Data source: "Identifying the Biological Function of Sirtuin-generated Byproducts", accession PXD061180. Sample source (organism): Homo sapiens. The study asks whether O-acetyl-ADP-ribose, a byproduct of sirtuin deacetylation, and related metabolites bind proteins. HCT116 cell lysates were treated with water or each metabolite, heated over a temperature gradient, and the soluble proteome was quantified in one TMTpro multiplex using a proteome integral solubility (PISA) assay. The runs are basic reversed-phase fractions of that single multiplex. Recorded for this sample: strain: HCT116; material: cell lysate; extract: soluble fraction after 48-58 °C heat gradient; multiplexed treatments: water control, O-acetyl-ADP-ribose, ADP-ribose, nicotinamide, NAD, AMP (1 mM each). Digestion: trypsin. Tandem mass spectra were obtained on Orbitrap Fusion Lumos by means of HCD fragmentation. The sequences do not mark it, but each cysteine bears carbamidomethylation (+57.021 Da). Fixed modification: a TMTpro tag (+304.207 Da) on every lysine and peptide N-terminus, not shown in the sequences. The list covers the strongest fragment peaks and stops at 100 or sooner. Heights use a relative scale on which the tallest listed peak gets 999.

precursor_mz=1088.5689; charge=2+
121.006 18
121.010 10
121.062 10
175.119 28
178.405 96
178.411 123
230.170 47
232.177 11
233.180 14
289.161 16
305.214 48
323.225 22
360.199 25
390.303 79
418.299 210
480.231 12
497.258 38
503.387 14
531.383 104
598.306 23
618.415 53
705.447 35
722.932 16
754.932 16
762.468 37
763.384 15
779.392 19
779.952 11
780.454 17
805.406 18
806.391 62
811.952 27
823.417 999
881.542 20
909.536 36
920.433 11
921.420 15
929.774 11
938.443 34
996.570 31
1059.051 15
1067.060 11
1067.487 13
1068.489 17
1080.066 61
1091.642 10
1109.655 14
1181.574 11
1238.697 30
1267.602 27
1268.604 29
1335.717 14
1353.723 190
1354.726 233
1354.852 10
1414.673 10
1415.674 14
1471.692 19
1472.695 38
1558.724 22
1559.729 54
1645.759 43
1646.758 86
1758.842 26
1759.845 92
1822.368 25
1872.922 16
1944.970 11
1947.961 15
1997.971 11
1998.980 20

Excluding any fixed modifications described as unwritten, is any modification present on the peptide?
No reportable modification.

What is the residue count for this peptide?
Its length is 17 residues.

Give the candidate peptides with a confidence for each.
LLSSGFSLEDPQTHANR [99%]

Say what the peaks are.
ion	m/z
y1	175.119
y2	289.161
y3	360.199
y4	497.258
y5	598.306
y7	823.417
y8	938.443
y9	1067.487
y11	1267.602
y12	1414.673
y13	1471.692
y14	1558.724
y15	1645.759
y16	1758.842
b1	418.299
b2	531.383
b3	618.415
b4	705.447
b5	762.468
b6	909.536
b7	996.570
b8	1109.655
b9	1238.697
b10	1353.723
y4-NH3	480.231
y7-H2O	805.406
y7-NH3	806.391
y8-H2O	920.433
y8-NH3	921.420
b8-H2O	1091.642
b10-H2O	1335.717
a1	390.303
a2	503.387
a6	881.542
p-NH3²⁺	1080.066
cleaved tag	305.214
y11 iso1	1268.604
b10 iso1	1354.726
y12 iso1	1415.674

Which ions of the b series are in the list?
b1, b2, b3, b4, b5, b6, b7, b8, b9 and b10.

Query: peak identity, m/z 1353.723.
mz=1353.723; ion=b10; description=the first 10 residues (LLSSGFSLED), charge 1+